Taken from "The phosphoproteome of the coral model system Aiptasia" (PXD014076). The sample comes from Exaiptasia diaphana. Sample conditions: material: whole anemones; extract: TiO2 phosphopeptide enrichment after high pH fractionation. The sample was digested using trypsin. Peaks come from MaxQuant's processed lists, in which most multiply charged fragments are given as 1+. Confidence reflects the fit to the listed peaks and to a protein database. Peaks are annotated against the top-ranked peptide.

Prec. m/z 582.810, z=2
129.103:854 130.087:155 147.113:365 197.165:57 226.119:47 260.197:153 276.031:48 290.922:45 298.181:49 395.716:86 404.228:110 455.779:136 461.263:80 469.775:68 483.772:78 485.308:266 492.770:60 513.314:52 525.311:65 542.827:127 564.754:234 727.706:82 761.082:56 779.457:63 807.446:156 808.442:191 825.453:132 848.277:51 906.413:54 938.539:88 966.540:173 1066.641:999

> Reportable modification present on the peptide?
Yes. The peptide carries the following: phosphorylation on S5.

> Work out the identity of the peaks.
- 147.113: y(1)
- 260.197: y(2)
- 485.308: y(4)
- 513.314: b(4)
- 129.103: y(1)-H2O
- 130.087: y(1)-NH3
- 825.453: y(7)-H3PO4
- 906.413: y(7)-NH3
- 938.539: y(8)-H3PO4
- 469.775: y(8)-H3PO4^2
- 807.446: b(7)-H3PO4
- 404.228: b(7)-H3PO4^2

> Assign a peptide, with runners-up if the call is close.
1) KLDRS[+79.9663]PQLK (0.99)

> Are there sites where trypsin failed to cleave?
2 left uncut: after K1 and R4.

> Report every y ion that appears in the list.
y1, y2 and y4.

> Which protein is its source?
Katanin p80 WD40 repeat-containing subunit B1 (KATNB1, A0A913XQS5), residues 402 to 410.

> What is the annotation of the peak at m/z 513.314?
m/z 513.314, ion b(4), the first 4 residues (KLDR), charge 1+.